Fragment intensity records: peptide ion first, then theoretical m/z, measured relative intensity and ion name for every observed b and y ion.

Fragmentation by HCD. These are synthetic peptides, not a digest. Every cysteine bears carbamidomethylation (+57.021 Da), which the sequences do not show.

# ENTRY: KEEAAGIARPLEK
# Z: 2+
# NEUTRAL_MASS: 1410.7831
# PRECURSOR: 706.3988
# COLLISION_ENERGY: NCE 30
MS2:
258.14 (21) b2; 387.19 (22) b3; 458.22 (13) b4; 463.76 (8) b9^2; 486.29 (25) y4; 529.26 (19) b5; 568.82 (14) b11^2; 577.83 (23) y11^2; 586.28 (9) b6; 633.35 (45) b12^2;
642.35 (100) y12^2; 699.37 (18) b7; 713.43 (40) y6; 826.51 (22) y7; 883.54 (82) y8; 926.51 (20) b9; 954.57 (64) y9; 1025.61 (62) y10; 1154.65 (69) y11; 1283.70 (66) y12
//

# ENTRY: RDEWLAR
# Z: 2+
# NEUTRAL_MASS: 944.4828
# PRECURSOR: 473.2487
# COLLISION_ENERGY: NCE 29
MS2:
175.12 (100) y1; 246.16 (6) y2; 272.14 (23) b2; 294.13 (2) b4^2; 350.67 (1) b5^2; 359.24 (6) y3; 401.18 (24) b3; 545.32 (31) y4; 587.26 (28) b4; 674.36 (39) y5;
700.34 (48) b5; 771.38 (57) b6; 789.39 (41) y6
//

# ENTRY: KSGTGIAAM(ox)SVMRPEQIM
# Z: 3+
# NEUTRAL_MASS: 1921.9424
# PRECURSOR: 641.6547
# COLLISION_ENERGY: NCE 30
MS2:
150.06 (35) y1; 263.14 (16) y2; 544.31 (7) b6; 615.35 (9) b7; 653.83 (7) b13^2; 686.38 (14) b8; 766.88 (17) b15^2; 773.40 (7) y6; 775.38 (10) y14^2; 830.91 (100) b16^2;
887.45 (26) b17^2; 904.44 (7) y7; 920.45 (8) b10
//